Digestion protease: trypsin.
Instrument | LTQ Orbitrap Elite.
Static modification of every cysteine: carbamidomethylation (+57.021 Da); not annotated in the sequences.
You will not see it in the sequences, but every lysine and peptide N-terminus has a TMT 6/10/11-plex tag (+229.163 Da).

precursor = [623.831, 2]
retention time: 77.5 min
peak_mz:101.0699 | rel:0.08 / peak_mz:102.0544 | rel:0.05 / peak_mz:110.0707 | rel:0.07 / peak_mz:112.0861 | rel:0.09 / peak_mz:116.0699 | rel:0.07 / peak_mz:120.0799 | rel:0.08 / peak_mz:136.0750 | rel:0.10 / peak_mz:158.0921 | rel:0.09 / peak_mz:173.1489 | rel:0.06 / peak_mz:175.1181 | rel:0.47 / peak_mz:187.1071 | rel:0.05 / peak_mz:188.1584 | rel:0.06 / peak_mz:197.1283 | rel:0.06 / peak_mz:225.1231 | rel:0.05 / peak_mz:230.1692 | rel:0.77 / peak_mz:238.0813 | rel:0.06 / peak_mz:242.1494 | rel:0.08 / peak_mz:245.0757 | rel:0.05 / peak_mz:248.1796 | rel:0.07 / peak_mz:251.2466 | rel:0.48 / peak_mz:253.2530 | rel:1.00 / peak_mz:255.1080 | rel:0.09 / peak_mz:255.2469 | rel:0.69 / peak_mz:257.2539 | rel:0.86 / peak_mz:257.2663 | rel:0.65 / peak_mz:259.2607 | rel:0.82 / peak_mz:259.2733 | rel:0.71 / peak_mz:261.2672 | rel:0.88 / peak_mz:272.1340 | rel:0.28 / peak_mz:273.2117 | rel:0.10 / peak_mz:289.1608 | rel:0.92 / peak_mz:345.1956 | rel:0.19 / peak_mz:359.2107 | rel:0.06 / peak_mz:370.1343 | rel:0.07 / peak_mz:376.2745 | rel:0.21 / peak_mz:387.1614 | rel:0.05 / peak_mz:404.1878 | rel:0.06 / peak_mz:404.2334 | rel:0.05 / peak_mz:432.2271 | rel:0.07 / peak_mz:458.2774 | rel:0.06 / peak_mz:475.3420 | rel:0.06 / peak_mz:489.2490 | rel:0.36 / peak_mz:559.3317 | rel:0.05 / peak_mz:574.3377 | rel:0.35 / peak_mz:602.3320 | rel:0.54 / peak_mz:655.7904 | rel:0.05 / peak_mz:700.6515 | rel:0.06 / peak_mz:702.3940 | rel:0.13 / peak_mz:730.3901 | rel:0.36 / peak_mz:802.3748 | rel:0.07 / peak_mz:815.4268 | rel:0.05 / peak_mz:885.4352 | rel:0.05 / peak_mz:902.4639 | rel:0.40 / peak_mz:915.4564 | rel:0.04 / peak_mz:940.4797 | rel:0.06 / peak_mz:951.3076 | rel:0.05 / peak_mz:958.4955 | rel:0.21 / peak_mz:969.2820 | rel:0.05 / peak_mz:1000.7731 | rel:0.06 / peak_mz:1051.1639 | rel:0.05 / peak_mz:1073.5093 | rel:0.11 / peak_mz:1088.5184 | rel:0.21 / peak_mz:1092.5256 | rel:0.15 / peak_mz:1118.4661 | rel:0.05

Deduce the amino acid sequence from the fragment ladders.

Taking the precursor at m/z 623.831 with its charge of 2+, we get a neutral mass of 1245.647 Da.

y ladder (C-terminus first), start = water + proton (19.018):
y1 175.1181: +156.1003 = R
y2 289.1608: +114.0427 = N
y3 404.1878: +115.0270 = a mass that would fit D
y 815.4268: +411.2390 = a gap, left open
y 902.4639: +87.0371 = S
Subtract the last y ion from the whole peptide (MH+): 344.19 = D with the terminal +229.16

b ions: N-terminus first, starting mass one proton (1.007):
b1 345.1956: +344.1883 = D with the terminal +229.16
b2 432.2271: +87.0315 = S
b3 489.2490: +57.0219 = G
b4 602.3320: +113.0830 = L/I
b5 730.3901: +128.0581 = Q
b7 958.4955: +228.1054 = a gap that may be D + L/I, or E + V, or M + P, or N + N (this step gives no order)
End of the b ladder to MH+ - H2O: 270.15 = a gap that may be N + R (this step gives no order)

From b 730.3901, y 404.1878 and the neutral mass: 113.08 = L/I

What the steps support is DSGLQL<gap 115.0270>NR; they leave the rest open. L stands for leucine or isoleucine, which have the same mass.

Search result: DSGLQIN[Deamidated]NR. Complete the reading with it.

115.0270 = N[Deamidated] (calculated 115.027)
Calculated mass 1245.652 Da; observed 1245.647 Da.

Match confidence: confident, 99%
Peaks accounted for: 101.07 (Imm-Q) | 112.09 (Imm-R-NH3) | 158.09 (y1-NH3+) | 175.12 (y1+) | 230.17 (tag ion) | 272.13 (y2-NH3+) | 289.16 (y2+) | 345.20 (b1+) | 387.16 (y3-NH3+) | 404.19 (y3+) | 404.23 (a2+) | 432.23 (b2+) | 489.25 (b3+) | 574.34 (a4+) | 602.33 (b4+) | 702.39 (a5+) | 730.39 (b5+) | 815.43 (y7+) | 885.44 (y8-NH3+) | 902.46 (y8+) | 958.50 (b7+)